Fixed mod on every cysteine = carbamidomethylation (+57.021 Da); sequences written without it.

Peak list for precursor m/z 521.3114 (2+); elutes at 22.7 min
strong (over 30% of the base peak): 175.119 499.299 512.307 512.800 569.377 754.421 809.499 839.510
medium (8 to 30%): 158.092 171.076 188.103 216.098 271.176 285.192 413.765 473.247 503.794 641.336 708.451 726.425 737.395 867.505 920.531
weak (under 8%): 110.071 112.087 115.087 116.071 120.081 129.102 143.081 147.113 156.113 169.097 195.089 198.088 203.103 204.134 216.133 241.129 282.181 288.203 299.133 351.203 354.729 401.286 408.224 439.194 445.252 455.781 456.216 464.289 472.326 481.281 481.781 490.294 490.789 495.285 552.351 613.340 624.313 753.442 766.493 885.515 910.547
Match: NTTRPALLR (prob. 0.99)
Modified residues: none
Cleavages seen: 7 of 8
Precursor neutral mass: 1040.608 Da
Residues the ladder does not order: T3-R4
Peak identities:
  112.09 imm. R-NH3
  158.09 y1-NH3
  169.10 internal PA
  175.12 y1
  188.10 a2
  198.09 b2-H2O
  203.10 internal TT
  216.10 b2
  271.18 y2-NH3
  282.18 internal PAL
  285.19 y5^2
  288.20 y2
  299.13 b3-H2O
  354.73 y6-NH3^2
  401.29 y3
  413.77 y7^2
  445.25 a4
  455.78 y8-NH3^2
  456.22 b4-NH3
  464.29 y8^2
  472.33 y4
  473.25 b4
  512.31 precursor-H2O^2
  512.80 precursor-NH3^2
  552.35 y5-NH3
  569.38 y5
  613.34 a6
  624.31 b6-NH3
  641.34 b6
  708.45 y6-NH3
  726.43 a7
  737.40 b7-NH3
  754.42 b7
  809.50 y7-NH3
  839.51 a8
  867.51 b8
  910.55 y8-NH3

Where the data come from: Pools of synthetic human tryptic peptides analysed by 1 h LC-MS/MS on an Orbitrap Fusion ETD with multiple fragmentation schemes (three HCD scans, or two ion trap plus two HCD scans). Sample conditions: run type: standard. The data were collected using HCD fragmentation. Sample: chemically synthesised peptides.